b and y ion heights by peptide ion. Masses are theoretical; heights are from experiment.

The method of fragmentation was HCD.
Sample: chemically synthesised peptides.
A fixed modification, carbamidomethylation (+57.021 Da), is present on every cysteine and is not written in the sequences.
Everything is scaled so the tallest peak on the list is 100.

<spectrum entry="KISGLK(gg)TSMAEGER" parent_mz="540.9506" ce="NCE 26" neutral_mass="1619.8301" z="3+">
<mass>175.119 242.186 281.135 304.162 329.218 346.655 361.183 371.235 386.240 390.171 421.758 440.695 465.274 490.226 499.324 530.795 561.263 561.764 566.313 618.306 630.834 646.817 690.333 692.303 741.462 746.875 779.335 842.509 880.383 929.541 1060.582 1122.521</mass>
<i>5 9 3 1 7 7 25 10 1 3 11 5 11 41 38 12 100 16 11 4 6 6 36 52 13 15 50 7 40 6 1 2</i>
<label>"y1" "b2" "y5(2+)" "y2" "b3" "y6(2+)" "y3" "b6(2+)" "b4" "y7(2+)" "b7(2+)" "y8(2+)" "b8(2+)" "y4" "b5" "b9(2+)" "y5" "y9(2+)" "b10(2+)" "y10(2+)" "b11(2+)" "y11(2+)" "y12(2+)" "y6" "b6" "y13(2+)" "y7" "b7" "y8" "b8" "b9" "y9"</label>
</spectrum>

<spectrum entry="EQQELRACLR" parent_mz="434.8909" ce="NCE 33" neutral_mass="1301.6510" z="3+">
<mass>175.119 258.108 288.203 338.190 394.732 448.234 459.253 519.271 523.282 587.311</mass>
<i>14 6 4 34 84 8 64 21 100 10</i>
<label>"y1" "b2" "y2" "y5(2+)" "y6(2+)" "y3" "y7(2+)" "y4" "y8(2+)" "y9(2+)"</label>
</spectrum>

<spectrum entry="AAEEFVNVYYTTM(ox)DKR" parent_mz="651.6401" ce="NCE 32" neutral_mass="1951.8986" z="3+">
<mass>143.081 175.119 272.124 283.142 303.214 333.666 384.189 401.167 418.241 465.721 547.253 548.235 565.276 596.787 647.304 653.808 666.324 703.343 761.346 767.372 776.877 841.398 860.415 905.919 930.435 941.438 1093.498 1192.567 1306.610 1405.678</mass>
<i>100 20 28 5 72 1 5 12 6 12 36 9 9 17 4 47 21 49 3 52 21 15 3 8 72 3 91 13 23 4</i>
<label>"b2" "y1" "b3" "y4(2+)" "y2" "y5(2+)" "y6(2+)" "b4" "y3" "y7(2+)" "y8(2+)" "b5" "y4" "y9(2+)" "b6" "y10(2+)" "y5" "y11(2+)" "b7" "y6" "y12(2+)" "y13(2+)" "b8" "y14(2+)" "y7" "y15(2+)" "y8" "y9" "y10" "y11"</label>
</spectrum>

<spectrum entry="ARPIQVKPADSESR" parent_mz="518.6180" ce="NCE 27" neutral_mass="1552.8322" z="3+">
<mass>228.146 262.151 283.674 333.208 381.175 397.256 438.282 445.222 445.782 478.226 481.301 538.814 566.341 593.253 646.852 663.854 664.290 665.409 761.342 793.504 889.437 988.506</mass>
<i>5 14 8 2 49 3 5 7 5 8 2 7 20 6 10 7 3 61 100 25 3 1</i>
<label>"b2" "y2" "b5(2+)" "b6(2+)" "y7(2+)" "b7(2+)" "b4" "y8(2+)" "b8(2+)" "y4" "b9(2+)" "b10(2+)" "b5" "y5" "b12(2+)" "y12(2+)" "y6" "b6" "y7" "b7" "y8" "y9"</label>
</spectrum>

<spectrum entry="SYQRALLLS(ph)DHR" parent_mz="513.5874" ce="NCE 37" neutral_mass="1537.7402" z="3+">
<mass>156.593 175.119 251.103 268.135 303.653 312.178 427.205 535.262 594.203 606.299 719.383 832.468</mass>
<i>2 21 4 9 5 100 3 12 3 25 33 16</i>
<label>"y2(2+)" "y1" "b2" "b4(2+)" "b5(2+)" "y2" "y3" "b4" "y4" "b5" "b6" "b7"</label>
</spectrum>